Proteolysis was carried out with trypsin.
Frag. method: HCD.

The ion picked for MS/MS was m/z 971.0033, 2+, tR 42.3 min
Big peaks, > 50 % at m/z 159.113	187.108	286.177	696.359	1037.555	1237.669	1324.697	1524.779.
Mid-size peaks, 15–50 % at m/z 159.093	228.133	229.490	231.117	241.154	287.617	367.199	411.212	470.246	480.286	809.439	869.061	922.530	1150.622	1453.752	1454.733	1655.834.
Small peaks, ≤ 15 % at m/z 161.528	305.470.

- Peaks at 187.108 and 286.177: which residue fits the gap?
  The gap comes to 99.069. The residue that fits is valine (V), residue mass 99.068.

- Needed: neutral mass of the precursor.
  1939.992 Da, the result of (m/z minus 1.00728) times 2.

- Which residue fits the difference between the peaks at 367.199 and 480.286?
  A difference of 113.087 is observed; it matches leucine or isoleucine (L/I), residue mass 113.084.

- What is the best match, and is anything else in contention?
  SVVMAESSIDLLSELGYK
Assignment confidence: very high, 99%

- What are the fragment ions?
  y12 1324.697
b3 286.177
b2 187.108
y9 1037.555
a2 159.113
y14 1524.779
y6 696.359
y11 1237.669
y13 1453.752
y7 809.439
y15 1655.834
y8 922.530
y10 1150.622
y4 480.286
b5-H2O 470.246
y3 367.199
internal VM 231.117

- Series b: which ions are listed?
  b2 and b3.